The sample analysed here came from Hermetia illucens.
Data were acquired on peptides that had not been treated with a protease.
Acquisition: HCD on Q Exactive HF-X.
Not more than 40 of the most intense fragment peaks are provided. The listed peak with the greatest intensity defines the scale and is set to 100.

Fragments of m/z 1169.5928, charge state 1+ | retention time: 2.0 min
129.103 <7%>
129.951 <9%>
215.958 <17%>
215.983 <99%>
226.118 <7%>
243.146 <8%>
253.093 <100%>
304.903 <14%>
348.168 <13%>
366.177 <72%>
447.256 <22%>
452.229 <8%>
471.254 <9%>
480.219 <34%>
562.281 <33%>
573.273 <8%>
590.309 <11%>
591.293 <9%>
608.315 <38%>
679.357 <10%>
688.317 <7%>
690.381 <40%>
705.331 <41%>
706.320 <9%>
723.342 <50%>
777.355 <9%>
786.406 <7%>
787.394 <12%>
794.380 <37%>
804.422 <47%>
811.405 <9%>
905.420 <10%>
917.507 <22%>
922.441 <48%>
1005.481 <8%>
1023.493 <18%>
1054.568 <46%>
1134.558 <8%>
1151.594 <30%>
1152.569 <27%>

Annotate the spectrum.
mz,ion
447.26,y4
562.28,y5 +D
690.38,y6 +K
804.42,y7 +N
917.51,y8 +I
1054.57,y9 +H
253.09,b2 +DH
366.18,b3 +I
480.22,b4 +N
608.32,b5 +K
723.34,b6 +D
794.38,b7 +A
922.44,b8 +Q
1023.49,b9 +T
129.10,y1-H2O
786.41,y7-H2O
787.39,y7-NH3
590.31,b5-H2O
591.29,b5-NH3
705.33,b6-H2O
706.32,b6-NH3
777.36,b7-NH3
905.42,b8-NH3
1005.48,b9-H2O
1152.57,prec-NH3
243.15,NK internal
471.25,INKD internal

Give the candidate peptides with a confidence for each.
DHINKDAQTK - very high

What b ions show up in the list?
b2, b3, b4, b5, b6, b7, b8 and b9.

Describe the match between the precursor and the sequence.
The theoretical value, m/z 1169.5909, yields a relative error of +1.6 ppm.

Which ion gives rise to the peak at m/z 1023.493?
The ion observed at m/z 1023.493 is b9. It represents the first 9 residues (DHINKDAQT), charge 1+.

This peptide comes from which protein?
Uncharacterized protein (HERILL_LOCUS5475, A0A7R8YSD0), residues 17 to 26 (other genes whose proteins hold it: 1).